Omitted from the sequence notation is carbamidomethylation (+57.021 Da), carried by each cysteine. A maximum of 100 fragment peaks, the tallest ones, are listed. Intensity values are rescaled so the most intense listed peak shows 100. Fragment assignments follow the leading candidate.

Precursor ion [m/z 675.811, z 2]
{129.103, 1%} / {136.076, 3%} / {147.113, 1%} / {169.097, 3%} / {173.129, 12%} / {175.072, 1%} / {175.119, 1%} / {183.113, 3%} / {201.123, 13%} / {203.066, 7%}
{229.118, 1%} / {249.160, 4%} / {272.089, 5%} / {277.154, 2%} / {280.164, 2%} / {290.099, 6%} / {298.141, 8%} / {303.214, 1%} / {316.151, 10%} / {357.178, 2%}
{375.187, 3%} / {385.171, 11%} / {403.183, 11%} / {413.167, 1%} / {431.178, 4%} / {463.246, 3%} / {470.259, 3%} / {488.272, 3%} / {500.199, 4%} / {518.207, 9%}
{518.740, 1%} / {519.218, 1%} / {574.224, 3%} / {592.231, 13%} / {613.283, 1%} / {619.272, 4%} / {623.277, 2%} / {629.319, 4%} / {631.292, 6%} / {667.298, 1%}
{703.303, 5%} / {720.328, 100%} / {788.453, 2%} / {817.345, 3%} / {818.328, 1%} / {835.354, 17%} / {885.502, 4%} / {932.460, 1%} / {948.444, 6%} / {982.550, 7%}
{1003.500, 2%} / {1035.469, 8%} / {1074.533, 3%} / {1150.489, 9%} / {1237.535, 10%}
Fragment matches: 129.10 is y1-18, 147.11 is y1, 173.13 is a2, 175.07 is int SD-28, 183.11 is b2-18, 201.12 is b2, 203.07 is int SD, 229.12 is int LD, 272.09 is int SDS-18, 290.10 is int SDS, 298.14 is b3-18, 303.21 is y2, 316.15 is b3, 375.19 is a4, 385.17 is b4-18, 403.18 is b4, 431.18 is int DSLD, 463.25 is y3, 574.22 is int PCCR, 613.28 is b6-18, 619.27 is y10^2, 623.28 is y4, 631.29 is b6, 667.30 is prec-17^2, 703.30 is y5-17, 720.33 is y5, 817.35 is y6-18, 818.33 is y6-17, 835.35 is y6, 948.44 is y7, 1035.47 is y8, 1150.49 is y9, 1237.54 is y10
Proposed peptide: ISDSLDPCCRK - 99%
PTMs: only the fixed ones
Molecular formula: C53H91N17O20S2
Backbone bonds with an ion: 10 of 10
From protein: D-3-phosphoglycerate dehydrogenase (PHGDH, O43175)
Position in protein: 11-21
Observed mass: 1349.607 Da
Stretches of unproven order: none

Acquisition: The sample under study is from Homo sapiens. Fragmentation | HCD.